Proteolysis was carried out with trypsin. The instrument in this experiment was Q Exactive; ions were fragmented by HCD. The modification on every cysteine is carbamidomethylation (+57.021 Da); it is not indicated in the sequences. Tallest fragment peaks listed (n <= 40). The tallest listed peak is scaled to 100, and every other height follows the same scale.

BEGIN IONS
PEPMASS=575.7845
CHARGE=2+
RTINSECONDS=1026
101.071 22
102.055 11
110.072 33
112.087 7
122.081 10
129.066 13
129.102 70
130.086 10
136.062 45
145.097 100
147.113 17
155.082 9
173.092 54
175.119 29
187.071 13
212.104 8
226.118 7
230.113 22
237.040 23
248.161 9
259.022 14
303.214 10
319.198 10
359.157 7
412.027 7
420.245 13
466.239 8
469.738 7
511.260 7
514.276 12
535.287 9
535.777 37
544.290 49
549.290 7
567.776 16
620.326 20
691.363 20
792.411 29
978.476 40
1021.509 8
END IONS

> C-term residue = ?
Residue: lysine (K).

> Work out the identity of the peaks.
101.071: internal-AG-CO; 102.055: Imm-E; 129.066: internal-AG; 129.102: y1-H2O; 130.086: y1-NH3; 145.097: a2; 147.113: y1; 155.082: b2-H2O; 173.092: b2; 187.071: internal-GE; 212.104: b3-H2O; 230.113: b3; 248.161: y2; 319.198: y3; 359.157: b4; 420.245: y4; 549.290: y5; 620.326: y6; 691.363: y7; 792.411: y8; 978.476: y10

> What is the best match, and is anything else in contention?
TAGETAAETATK
ID confidence: 99%

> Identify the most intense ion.
The ion at m/z 145.097 is a2, corresponding to the first 2 residues (TA), charge 1+, minus CO.

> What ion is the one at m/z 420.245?
Ion y4 is the peak at m/z 420.245: the last 4 residues (TATK), charge 1+.